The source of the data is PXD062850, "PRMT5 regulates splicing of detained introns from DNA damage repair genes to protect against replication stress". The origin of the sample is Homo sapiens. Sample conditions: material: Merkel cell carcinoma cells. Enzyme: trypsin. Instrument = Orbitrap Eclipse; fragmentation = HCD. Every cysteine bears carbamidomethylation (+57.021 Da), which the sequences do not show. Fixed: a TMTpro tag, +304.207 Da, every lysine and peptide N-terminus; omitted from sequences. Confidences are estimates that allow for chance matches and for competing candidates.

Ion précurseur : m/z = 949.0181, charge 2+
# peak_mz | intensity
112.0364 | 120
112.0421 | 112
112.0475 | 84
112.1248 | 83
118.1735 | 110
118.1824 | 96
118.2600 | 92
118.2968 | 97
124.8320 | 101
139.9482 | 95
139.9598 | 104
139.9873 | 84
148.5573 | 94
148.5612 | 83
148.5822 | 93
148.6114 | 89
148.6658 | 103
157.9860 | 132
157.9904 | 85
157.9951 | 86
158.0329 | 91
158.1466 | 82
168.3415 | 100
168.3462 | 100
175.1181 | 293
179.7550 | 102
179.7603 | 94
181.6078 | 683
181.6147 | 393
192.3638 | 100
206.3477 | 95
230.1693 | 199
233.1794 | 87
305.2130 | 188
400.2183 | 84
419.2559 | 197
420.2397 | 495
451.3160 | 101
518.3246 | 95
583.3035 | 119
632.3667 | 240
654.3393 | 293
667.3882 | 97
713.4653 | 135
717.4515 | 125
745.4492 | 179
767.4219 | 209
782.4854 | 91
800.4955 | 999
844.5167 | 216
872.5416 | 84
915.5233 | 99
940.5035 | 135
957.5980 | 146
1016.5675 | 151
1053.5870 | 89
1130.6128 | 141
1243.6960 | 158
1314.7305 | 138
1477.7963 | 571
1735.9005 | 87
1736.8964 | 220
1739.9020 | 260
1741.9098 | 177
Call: DYALNTDSAAGLLIR
Conf.: very strong, 99%
Competing matches: none close
Elemental formula: C77[13C]7H138N20[15N]2O27; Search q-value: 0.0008; From protein: Ral GTPase-activating protein subunit beta (RALGAPB, Q86X10); Protein positions: 747-761; Species: Homo sapiens; Residues whose order the peaks leave open: A9-I14
Fragment assignments: 175.1181 is y1 | 713.4653 is y7 | 800.4955 is y8 | 915.5233 is y9 | 1016.5675 is y10 | 1130.6128 is y11 | 1243.6960 is y12 | 1314.7305 is y13 | 1477.7963 is y14 | 420.2397 is b1 | 583.3035 is b2 | 654.3393 is b3 | 767.4219 is b4 | 782.4854 is y8-H2O | 940.5035 is precursor-NH3^2 | 400.2183 is int ALNT | 305.2130 is tag ion